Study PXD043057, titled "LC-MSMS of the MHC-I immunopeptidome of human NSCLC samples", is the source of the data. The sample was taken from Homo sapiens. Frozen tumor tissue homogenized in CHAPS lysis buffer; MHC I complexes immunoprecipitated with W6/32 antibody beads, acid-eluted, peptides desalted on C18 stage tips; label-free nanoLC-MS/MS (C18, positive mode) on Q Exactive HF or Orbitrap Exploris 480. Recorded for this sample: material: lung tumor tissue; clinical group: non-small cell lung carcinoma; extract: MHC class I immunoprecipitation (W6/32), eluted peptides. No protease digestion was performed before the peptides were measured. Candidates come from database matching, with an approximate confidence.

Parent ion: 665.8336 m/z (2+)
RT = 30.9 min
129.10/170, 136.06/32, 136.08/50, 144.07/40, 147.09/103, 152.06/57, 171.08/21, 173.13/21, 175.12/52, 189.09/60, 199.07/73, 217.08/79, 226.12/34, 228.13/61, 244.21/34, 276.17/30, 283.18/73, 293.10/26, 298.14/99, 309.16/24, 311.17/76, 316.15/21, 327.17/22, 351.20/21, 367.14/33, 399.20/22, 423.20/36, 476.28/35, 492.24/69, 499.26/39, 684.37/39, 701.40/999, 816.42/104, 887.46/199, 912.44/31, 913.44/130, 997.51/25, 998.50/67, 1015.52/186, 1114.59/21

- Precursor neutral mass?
  Subtract 1.00728 from the m/z and multiply the result by 2: 1329.653 Da.

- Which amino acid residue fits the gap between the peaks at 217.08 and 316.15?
  A residue mass of 99.07, that of valine (V), matches the observed gap of 99.07.

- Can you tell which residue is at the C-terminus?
  R (arginine).

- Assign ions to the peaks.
  175.12 (y(1)), 189.09 (a(2)), 199.07 (b(2)-H2O), 217.08 (b(2)), 226.12 (int. PQ), 228.13 (int. VQ), 276.17 (y(2)), 298.14 (b(3)-H2O), 309.16 (int. PQT-H2O), 316.15 (b(3)), 327.17 (int. PQT), 351.20 (y(6)++), 476.28 (y(4)), 499.26 (y(9)-H2O++), 684.37 (y(6)-NH3), 701.40 (y(6)), 816.42 (y(7)), 887.46 (y(8)), 997.51 (y(9)-H2O), 998.50 (y(9)-NH3), 1015.52 (y(9)), 1114.59 (y(10))

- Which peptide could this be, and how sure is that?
  * DTVQADPQTVTR (confidence 99%)

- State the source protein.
  Nicastrin (NCSTN, Q92542), residues 509 to 520.

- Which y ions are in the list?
  y1, y2, y4, y6, y7, y8, y9 and y10.